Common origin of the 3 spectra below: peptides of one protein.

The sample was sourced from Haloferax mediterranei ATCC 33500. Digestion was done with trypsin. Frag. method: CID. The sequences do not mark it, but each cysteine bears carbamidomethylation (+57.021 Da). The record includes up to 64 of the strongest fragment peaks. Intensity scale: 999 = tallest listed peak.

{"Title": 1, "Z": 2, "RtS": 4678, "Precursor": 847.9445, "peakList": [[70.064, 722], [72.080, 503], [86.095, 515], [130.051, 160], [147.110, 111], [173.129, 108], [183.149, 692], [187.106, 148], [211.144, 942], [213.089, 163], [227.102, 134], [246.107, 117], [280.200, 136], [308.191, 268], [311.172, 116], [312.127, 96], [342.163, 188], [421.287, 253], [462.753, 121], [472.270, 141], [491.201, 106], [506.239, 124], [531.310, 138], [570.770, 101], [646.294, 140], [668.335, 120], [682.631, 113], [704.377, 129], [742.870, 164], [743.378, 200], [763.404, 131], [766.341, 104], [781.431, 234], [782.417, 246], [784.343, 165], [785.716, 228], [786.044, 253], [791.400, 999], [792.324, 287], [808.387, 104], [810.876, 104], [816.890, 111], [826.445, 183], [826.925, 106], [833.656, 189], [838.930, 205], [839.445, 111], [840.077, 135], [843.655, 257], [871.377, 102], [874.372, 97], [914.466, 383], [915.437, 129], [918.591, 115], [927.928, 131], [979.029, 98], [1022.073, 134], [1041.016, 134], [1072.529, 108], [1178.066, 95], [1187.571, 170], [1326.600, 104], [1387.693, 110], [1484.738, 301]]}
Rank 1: LPPISSWPDNVNLDK [secure]
Marked peaks: 147.11 y1; 914.47 y8; 1187.57 y10; 1387.69 y12; 1484.74 y13; 742.87 y13 2+; 791.40 y14 2+; 211.14 b2; 308.19 b3; 421.29 b4; 781.43 b7; 763.40 b7-H2O; 183.15 a2; 280.20 a3; 838.93 precursor-H2O 2+; 213.09 int PD; 70.06 immonium P; 72.08 immonium V; 86.10 immonium L/I; 743.38 y13 2+ 13C

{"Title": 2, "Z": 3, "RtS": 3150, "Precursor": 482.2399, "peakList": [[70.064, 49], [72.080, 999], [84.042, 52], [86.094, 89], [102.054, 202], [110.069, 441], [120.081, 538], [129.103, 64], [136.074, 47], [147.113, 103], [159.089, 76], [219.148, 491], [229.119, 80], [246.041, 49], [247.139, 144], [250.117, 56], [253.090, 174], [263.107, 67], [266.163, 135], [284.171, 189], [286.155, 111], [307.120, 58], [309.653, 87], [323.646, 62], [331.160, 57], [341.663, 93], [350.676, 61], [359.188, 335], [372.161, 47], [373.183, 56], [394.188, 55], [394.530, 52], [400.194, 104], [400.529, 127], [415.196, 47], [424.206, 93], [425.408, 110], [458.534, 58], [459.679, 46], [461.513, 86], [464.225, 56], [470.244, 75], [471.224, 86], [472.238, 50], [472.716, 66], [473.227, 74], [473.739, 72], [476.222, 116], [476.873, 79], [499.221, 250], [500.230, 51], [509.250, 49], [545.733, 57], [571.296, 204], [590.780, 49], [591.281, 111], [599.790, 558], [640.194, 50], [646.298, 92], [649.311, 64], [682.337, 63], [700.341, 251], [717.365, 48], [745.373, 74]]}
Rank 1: FVHDFVETWHK [secure]
Marked peaks: 147.11 y1; 284.17 y2; 470.24 y3; 571.30 y4; 286.16 y4 2+; 700.34 y5; 350.68 y5 2+; 473.74 y7 2+; 599.79 y9 2+; 400.19 y9 3+; 649.31 y10 2+; 247.14 b2; 499.22 b4; 250.12 b4 2+; 646.30 b5; 745.37 b6; 373.18 b6 2+; 129.10 y1-H2O; 682.34 y5-H2O; 341.66 y5-H2O 2+; 590.78 y9-H2O 2+; 591.28 y9-NH3 2+; 219.15 a2; 717.37 a6; 229.12 int VE; 253.09 int HD; 72.08 immonium V; 102.05 immonium E; 110.07 immonium H; 120.08 immonium F; 159.09 immonium W; 400.53 y9 3+ 13C

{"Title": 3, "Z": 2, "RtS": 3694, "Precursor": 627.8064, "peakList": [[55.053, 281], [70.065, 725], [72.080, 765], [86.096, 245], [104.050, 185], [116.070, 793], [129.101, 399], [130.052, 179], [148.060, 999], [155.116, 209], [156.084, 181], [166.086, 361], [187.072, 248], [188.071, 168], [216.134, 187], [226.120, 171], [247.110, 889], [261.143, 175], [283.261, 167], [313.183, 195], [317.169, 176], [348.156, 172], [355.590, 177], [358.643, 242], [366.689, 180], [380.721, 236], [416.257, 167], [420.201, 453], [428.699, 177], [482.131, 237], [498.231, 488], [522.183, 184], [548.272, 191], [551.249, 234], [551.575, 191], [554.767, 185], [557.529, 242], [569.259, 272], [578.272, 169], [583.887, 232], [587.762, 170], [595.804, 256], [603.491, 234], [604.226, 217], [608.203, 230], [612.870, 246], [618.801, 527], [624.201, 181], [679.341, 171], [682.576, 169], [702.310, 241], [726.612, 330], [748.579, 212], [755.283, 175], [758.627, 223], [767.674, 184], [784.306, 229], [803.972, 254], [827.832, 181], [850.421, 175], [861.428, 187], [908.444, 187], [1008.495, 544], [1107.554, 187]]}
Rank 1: VM(ox)TLDRFDLE [secure]
Marked peaks: 148.06 y1; 261.14 y2; 679.34 y5; 1008.50 y8; 578.27 y9 2+; 247.11 b2; 348.16 b3; 366.69 b6 2+; 1107.55 b9; 130.05 y1-H2O; 569.26 y9-H2O 2+; 861.43 b7-H2O; 595.80 precursor-CH4SO 2+; 618.80 precursor-H2O 2+; 72.08 immonium V; 86.10 immonium L/I

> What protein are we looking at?
Catalase-peroxidase (perA, I3R5Q4).

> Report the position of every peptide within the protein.
LPPISSWPDNVNLDK (99-113), FVHDFVETWHK (694-704), VMTLDRFDLE (705-714).

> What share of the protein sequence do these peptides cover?
In residues: 36 of 714, or 5%.